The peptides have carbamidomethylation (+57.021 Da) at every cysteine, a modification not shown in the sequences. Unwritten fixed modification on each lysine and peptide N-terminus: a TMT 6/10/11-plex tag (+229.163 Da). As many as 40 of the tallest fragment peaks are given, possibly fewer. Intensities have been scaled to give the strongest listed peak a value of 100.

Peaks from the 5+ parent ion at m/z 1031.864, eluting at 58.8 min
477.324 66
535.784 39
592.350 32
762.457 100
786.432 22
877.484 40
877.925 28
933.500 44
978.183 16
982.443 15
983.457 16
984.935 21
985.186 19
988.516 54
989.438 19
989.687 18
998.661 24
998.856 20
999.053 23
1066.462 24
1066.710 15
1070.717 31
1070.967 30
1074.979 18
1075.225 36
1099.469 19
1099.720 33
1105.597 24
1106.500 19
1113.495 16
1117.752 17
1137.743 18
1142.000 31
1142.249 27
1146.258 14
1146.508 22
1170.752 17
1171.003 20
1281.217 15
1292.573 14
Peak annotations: 762.46 = y(5); 477.32 = y(2); 988.52 = y(7)-H2O; 933.50 = b(6); 877.48 = y(6); 535.78 = b(7)^2; 592.35 = y(3); 877.93 = b(13)^2; 1066.46 = y(16)^2; 1105.60 = y(8); 786.43 = b(5); 1106.50 = b(17)^2; 983.46 = b(15)-NH3^2
Best match: NTVQNFHINNNNDNNNDNNNTQQLQHNNNS(+79.97)DHVEDGLDTK
Assignment confidence: favoured, 70%
Alternatives: NTVQNFHINNNNDNNNDNNNT(+79.97)QQLQHNNNSDHVEDGLDTK (outside chance, 20%)
Positional isomers that this scan does not fully resolve.
Protein match: Bromodomain protein, putative (PF3D7_1475600, Q8IK82); Species: Plasmodium falciparum; Measured neutral mass: 5154.284 Da

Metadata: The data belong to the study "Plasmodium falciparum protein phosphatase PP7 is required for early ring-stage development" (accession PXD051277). The sample was prepared from Plasmodium falciparum 3D7. The sample: strain: 3D7 DiCre PP7-HA:loxP; material: schizonts (saponin-lysed parasite pellet); medium: RPMI 1640 with Albumax II in human erythrocytes; extract: SMOAC phosphopeptide enrichment, basic reversed-phase fractionation; tmt channels: vehicle (DMSO) vs rapamycin-induced PP7 disruption, 5 each; fraction: fraction 4. Digestion of the proteins employed trypsin. Note that the data were acquired on Orbitrap Eclipse with CID fragmentation.